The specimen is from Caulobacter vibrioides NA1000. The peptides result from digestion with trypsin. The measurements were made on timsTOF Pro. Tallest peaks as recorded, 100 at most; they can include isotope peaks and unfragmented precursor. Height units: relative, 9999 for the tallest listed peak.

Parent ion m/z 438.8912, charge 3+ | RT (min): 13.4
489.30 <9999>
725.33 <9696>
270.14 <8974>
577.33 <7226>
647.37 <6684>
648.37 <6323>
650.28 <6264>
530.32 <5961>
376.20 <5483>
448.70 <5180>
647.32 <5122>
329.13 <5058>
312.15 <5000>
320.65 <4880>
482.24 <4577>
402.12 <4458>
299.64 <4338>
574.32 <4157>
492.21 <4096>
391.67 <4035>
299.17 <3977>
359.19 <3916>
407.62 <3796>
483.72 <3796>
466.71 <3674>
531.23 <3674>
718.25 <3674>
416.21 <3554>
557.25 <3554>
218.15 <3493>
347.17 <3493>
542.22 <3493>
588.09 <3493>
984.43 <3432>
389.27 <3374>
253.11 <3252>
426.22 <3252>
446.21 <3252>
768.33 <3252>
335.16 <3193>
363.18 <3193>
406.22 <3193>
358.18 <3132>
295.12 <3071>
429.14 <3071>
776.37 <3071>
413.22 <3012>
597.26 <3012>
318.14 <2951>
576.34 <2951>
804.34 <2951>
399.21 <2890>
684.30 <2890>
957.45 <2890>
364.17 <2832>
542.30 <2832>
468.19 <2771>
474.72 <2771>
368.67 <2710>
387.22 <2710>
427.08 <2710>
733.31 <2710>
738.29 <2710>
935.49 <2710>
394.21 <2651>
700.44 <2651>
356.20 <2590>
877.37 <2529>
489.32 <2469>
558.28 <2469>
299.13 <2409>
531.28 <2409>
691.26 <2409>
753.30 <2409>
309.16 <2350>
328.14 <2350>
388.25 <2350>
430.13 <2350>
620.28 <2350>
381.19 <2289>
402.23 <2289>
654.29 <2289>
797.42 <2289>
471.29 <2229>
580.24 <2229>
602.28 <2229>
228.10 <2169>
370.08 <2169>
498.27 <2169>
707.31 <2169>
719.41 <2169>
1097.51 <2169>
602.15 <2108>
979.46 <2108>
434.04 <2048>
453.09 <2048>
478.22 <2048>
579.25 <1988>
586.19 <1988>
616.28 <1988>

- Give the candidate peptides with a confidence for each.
  HDKTDAASTGLAK
Confidence in the match: very strong

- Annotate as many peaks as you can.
  218.15 y2, 388.25 y4, 489.30 y5, 576.34 y6, 647.37 y7, 381.19 b3, 482.24 b4, 597.26 b5, 299.13 b5++, 984.43 b10, 1097.51 b11, 471.29 y5-H2O, 363.18 b3-H2O, 364.17 b3-NH3, 579.25 b5-H2O, 580.24 b5-NH3, 650.28 b6-H2O, 483.72 b10-H2O++

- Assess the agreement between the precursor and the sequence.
  Calculation gives m/z 438.8931, hence an error of -4.4 ppm.

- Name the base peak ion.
  m/z: 489.30 | Ion: y5 | Description: the last 5 residues (TGLAK), charge 1+